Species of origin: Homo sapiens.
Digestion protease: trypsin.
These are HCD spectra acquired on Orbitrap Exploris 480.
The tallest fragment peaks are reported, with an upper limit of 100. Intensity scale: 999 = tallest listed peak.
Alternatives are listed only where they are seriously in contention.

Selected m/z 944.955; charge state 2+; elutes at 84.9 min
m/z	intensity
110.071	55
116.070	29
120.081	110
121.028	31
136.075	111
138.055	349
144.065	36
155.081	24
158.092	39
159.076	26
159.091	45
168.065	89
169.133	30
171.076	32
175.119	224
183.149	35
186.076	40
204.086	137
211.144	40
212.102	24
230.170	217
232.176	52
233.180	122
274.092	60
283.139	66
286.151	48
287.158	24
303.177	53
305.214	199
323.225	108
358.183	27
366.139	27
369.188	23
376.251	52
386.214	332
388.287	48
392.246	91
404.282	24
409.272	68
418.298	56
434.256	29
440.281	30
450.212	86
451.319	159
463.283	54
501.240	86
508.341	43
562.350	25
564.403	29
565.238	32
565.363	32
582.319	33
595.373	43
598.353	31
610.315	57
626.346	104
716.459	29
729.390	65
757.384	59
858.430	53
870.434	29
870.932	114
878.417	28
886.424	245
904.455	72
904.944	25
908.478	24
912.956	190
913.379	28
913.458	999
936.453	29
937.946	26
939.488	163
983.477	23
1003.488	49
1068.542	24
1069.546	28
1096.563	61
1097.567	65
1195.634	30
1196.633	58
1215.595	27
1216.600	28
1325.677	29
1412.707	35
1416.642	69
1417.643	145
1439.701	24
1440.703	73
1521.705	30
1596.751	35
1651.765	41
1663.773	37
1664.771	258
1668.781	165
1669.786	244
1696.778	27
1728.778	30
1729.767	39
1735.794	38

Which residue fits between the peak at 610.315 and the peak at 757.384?
The step is 147.069; phenylalanine (F) has residue mass 147.068 and matches it.

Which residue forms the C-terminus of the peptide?
That is arginine (R).

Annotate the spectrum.
175.12: y1; 303.18: y2; 450.21: y3; 565.24: y4; 1003.49: y8; 392.25: b1; 610.32: b2; 757.38: b3; 886.42: b4; 983.48: b5; 1096.56: b6; 1195.63: b7; 1439.70: b9; 158.09: y1-NH3; 286.15: y2-NH3; 386.21: y3-CH4SO; 501.24: y4-CH4SO; 939.49: y8-CH4SO; 1215.60: y10-CH4SO; 1696.78: b11-H2O; 582.32: a2; 729.39: a3; 858.43: a4; 912.96: p-CH4SO++; 120.08: immonium F; 159.09: immonium W; 305.21: cleaved tag; 1097.57: b6 isotope; 1216.60: y10-CH4SO isotope

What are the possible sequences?
(tmtpro)-SW(diox)FEPLVEDM(ox)QR (prob. 90%)

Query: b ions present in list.
b1, b2, b3, b4, b5, b6, b7 and b9.

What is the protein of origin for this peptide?
Apolipoprotein E (APOE, P02649), residues 281 to 292.

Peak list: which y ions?
y1, y2, y3, y4 and y8.

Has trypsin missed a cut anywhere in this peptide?
It has none.